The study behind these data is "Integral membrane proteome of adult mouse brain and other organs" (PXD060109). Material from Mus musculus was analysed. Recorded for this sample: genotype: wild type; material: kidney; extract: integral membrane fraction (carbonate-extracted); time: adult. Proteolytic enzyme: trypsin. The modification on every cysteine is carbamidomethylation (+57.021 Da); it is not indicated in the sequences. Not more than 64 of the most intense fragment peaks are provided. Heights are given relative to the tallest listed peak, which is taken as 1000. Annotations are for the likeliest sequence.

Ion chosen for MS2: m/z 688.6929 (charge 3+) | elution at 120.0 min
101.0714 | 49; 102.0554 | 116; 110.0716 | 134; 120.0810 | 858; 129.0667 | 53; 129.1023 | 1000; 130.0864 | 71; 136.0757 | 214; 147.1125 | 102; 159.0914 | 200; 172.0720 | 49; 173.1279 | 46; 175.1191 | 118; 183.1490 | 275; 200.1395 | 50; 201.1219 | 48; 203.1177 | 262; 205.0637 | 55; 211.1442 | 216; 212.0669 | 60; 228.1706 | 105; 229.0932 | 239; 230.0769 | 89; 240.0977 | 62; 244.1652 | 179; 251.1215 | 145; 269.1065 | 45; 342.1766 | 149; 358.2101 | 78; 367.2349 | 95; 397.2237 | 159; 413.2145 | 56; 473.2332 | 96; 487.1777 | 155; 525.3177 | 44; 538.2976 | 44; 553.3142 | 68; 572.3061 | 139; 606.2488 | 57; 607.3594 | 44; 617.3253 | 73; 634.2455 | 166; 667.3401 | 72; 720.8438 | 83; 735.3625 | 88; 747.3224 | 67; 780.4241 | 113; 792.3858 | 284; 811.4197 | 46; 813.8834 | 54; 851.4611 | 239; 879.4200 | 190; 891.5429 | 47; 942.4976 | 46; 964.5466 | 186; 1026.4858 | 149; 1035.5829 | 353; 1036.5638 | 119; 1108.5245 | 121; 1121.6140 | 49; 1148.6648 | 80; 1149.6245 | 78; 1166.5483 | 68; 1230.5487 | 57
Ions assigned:
120.0810: F immonium
129.1023: y1-H2O
130.0864: y1-NH3
136.0757: Y immonium
147.1125: y1
159.0914: W immonium
211.1442: b2-NH3
228.1706: b2
244.1652: y2
358.2101: y3
397.2237: int(PIW)
473.2332: y4
525.3177: int(KPIW)
572.3061: y5
607.3594: b5-NH3
720.8438: y13++
735.3625: y6
792.3858: y7
813.8834: y14++
879.4200: y8
891.5429: b8
1026.4858: y9
1166.5483: y11-CH4SO
1230.5487: y11
Match: VKPIWPIGM[Oxidation]FSGYVDNPK (0.99)
Mass error: +0.9 ppm
Share of listed intensity explained: 51%
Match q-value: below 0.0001
Source protein: Acyl-coenzyme A synthetase ACSM2, mitochondrial (Acsm2, Q8K0L3)
Species: Mus musculus
Order not shown by the fragments: V1-K2, P3-I4, P6-I7